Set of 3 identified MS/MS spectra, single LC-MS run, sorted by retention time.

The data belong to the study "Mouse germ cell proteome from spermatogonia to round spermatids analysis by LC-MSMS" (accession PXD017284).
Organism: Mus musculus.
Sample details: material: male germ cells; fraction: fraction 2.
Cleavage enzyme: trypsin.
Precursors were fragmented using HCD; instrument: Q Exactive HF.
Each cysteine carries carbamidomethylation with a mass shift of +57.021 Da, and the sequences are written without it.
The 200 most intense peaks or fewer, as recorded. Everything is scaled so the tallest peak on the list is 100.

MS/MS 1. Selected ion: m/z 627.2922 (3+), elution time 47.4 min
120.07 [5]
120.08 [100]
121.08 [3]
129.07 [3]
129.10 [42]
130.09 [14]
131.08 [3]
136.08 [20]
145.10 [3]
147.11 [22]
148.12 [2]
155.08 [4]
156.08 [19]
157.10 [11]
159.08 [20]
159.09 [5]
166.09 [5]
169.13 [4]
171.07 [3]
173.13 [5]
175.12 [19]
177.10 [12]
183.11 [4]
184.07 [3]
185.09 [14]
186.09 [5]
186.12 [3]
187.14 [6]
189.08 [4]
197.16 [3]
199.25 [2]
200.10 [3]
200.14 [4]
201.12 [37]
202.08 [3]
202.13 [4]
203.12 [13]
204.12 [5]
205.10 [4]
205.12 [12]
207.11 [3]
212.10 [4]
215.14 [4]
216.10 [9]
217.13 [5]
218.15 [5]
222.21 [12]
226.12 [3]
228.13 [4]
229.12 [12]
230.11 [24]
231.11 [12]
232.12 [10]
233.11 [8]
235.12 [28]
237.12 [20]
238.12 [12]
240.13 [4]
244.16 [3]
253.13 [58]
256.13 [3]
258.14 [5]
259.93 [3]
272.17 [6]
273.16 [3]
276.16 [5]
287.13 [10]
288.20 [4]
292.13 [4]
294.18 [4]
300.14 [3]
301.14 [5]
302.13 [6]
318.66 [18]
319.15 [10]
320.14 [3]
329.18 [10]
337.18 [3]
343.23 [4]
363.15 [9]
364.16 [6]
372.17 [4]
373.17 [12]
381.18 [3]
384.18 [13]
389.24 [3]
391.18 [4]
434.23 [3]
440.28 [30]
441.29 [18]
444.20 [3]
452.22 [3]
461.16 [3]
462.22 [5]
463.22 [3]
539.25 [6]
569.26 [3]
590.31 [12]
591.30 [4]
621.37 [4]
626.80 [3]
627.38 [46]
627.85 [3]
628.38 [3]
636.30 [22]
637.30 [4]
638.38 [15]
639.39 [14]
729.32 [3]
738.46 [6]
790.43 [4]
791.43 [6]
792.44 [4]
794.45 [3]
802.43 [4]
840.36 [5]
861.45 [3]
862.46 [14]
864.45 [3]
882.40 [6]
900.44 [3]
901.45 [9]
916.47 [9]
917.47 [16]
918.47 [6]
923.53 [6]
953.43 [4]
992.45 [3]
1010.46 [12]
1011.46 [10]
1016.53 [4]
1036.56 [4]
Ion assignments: y1 +H = 156.08 | y2 +P = 253.13 | y3 +Q = 381.18 | y4 +A = 452.22 | y5 +S = 539.25 | y6 +P = 636.30 | y6++ = 318.66 | b2 +FG = 205.10 | b3 +S = 292.13 | b8 = 840.36 | b9 +L = 953.43 | b10 +G = 1010.46 | y2-H2O = 235.12 | y3-NH3 = 364.16 | b10-H2O = 992.45 | a2 = 177.10 | int PSA = 256.13 | int SAQ = 287.13 | int PSAQ = 384.18 | immonium F = 120.08 | immonium F iso1 = 121.08 | y6 iso1 = 637.30 | b10 iso1 = 1011.46
Best match: FGSPHADQLGFSPSAQPH
Chance of being right: 0.99
Mods: none
Monoisotopic mass: 1878.8649 Da
Matched intensity: 29%
Bonds covered: 11 of 17
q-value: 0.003
Organism: Mus musculus

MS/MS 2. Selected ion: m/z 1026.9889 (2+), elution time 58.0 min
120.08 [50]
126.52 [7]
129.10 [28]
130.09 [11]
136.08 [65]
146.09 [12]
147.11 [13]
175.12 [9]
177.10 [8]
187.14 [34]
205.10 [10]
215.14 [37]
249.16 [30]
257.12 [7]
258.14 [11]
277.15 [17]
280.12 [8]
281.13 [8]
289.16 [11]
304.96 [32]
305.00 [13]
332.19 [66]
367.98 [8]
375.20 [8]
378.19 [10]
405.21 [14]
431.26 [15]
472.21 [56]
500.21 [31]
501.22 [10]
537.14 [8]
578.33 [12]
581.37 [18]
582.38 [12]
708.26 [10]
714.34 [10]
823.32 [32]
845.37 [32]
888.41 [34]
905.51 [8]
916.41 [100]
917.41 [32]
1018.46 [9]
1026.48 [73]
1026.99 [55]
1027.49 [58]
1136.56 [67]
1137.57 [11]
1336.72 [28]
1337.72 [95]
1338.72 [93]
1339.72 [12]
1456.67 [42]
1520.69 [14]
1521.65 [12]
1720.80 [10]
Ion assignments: y1 +K = 147.11 | y3 +GQ = 332.19 | y4 +V = 431.26 | y5 +F = 578.33 | y10 = 1136.56 | b4 = 472.21 | b7 +PEF = 845.37 | b8 +A = 916.41 | b15 = 1720.80 | y1-H2O = 129.10 | y1-NH3 = 130.09 | y2-NH3 = 258.14 | b13-H2O = 1456.67 | a8 = 888.41 | immonium F = 120.08 | immonium Y = 136.08 | b8 iso1 = 917.41 | y10 iso1 = 1137.57
Best match: AERDPEFAPPSNYFVGQK as its M+1 isotope
Chance of being right: 0.90
Mods: none
Monoisotopic mass: 2050.9749 Da
Matched intensity: 43%
Bonds covered: 7 of 17
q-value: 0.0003
Organism: Mus musculus

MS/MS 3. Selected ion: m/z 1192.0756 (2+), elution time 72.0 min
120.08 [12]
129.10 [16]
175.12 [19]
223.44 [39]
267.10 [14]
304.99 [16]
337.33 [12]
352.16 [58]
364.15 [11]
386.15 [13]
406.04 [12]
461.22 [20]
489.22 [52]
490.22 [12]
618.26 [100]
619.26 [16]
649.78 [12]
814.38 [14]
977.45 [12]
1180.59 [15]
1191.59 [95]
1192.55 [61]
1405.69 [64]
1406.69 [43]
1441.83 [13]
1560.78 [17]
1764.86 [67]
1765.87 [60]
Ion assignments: y1 +R = 175.12 | y10 = 1180.59 | y12 +PQ = 1405.69 | y15 +PVY = 1764.86 | b3 +DVH = 352.16 | b4 +H = 489.22 | b5 +E = 618.26 | b7 +PV = 814.38 | b8 +Y = 977.45 | a4 = 461.22 | int HE = 267.10 | int FSE = 364.15 | immonium F = 120.08 | b4 iso1 = 490.22 | y12 iso1 = 1406.69 | y15 iso1 = 1765.87
Best match: DVHHEPVYPQPPFTFSELSR as its M+1 isotope
Chance of being right: 0.90
Mods: none
Monoisotopic mass: 2381.1440 Da
Matched intensity: 64%
Bonds covered: 7 of 19
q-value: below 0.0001
Organism: Mus musculus